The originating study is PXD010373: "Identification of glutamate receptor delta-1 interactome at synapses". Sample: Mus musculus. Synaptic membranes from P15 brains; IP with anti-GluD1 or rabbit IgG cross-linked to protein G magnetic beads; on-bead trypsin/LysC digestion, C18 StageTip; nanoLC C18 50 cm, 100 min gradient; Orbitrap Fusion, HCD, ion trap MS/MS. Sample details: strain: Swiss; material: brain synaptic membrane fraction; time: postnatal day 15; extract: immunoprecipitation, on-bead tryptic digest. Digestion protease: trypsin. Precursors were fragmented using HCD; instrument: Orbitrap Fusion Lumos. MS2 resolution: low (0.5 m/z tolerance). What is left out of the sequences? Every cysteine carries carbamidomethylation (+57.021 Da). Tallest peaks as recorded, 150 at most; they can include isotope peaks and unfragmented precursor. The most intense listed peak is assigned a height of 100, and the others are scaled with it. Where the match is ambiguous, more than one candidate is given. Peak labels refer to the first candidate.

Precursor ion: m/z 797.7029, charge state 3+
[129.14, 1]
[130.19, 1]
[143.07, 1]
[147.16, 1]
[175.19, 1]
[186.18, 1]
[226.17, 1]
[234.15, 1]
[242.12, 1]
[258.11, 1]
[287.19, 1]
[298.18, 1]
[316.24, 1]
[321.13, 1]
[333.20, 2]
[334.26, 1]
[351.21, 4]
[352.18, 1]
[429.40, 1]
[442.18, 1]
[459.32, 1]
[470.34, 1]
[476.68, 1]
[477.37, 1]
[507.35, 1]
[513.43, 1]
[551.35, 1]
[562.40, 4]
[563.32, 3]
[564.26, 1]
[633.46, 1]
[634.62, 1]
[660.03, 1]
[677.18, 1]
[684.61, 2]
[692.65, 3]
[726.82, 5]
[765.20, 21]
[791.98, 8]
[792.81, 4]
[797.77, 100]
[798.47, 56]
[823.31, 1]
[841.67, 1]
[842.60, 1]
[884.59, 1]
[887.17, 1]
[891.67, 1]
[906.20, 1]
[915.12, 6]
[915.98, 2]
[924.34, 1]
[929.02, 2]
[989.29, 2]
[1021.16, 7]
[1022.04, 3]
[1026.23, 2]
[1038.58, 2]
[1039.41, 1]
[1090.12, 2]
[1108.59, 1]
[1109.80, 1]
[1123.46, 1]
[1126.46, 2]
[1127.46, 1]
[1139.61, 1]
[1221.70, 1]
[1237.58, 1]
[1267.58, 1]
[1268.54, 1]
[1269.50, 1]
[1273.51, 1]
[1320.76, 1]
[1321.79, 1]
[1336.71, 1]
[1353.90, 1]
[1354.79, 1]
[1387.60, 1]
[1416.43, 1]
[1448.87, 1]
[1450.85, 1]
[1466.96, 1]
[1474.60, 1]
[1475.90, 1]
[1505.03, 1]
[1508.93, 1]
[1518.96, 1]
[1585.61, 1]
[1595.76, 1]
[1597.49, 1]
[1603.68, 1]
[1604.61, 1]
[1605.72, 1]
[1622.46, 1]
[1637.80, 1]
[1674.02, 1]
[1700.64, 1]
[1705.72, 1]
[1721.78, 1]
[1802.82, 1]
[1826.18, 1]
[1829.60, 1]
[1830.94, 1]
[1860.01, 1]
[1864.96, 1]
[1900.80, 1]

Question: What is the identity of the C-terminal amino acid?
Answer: K = lysine.

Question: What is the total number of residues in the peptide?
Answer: Peptide length = 21 residues.

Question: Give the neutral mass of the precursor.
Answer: Mass (neutral) 2390.087 Da, computed as (m/z − 1.00728) × 3.

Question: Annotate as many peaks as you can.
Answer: 147.16 -> y1 +K; 234.15 -> y2 +S; 321.13 -> y3 +S; 507.35 -> y4 +W; 823.31 -> y7 +TTN; 924.34 -> y8 +T; 1126.46 -> y10 +SD; 1273.51 -> y11 +F; 1387.60 -> y12 +N; 1603.68 -> y14 +ES; 915.12 -> y16++ +PK; 1021.16 -> y18++ +PD; 726.82 -> y19+++ +H; 351.21 -> b3 +NVH; 459.32 -> b8++; 633.46 -> b11++ +SNF; 677.18 -> b12++ +S; 129.14 -> y1-H2O; 1108.59 -> y10-H2O; 333.20 -> b3-H2O; 186.18 -> a2; 791.98 -> precursor-H2O+++; 352.18 -> b3 iso1; 1127.46 -> y10 iso1; 1604.61 -> y14 iso1

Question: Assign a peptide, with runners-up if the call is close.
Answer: NVHPDPKESNFSDTTTNWSSK
Reliability: firm, 99%

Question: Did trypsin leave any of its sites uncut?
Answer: 1, on the C-terminal side of K7.